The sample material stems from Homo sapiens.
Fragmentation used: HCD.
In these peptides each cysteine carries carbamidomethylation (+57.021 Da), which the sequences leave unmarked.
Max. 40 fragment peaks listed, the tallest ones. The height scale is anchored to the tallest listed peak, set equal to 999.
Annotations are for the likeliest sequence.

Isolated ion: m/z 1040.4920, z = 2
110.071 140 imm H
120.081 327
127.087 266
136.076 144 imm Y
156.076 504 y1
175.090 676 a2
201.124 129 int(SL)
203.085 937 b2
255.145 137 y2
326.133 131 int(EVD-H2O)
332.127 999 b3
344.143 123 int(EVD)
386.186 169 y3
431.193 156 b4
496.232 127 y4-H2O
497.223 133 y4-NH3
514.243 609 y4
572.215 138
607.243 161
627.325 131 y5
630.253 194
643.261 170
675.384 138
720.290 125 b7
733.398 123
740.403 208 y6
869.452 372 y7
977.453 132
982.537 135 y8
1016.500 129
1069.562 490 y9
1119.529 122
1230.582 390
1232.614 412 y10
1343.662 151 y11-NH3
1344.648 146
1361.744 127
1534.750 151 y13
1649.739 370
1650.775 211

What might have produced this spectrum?
- AMEVDSSQYSLELIQMVH (0.99)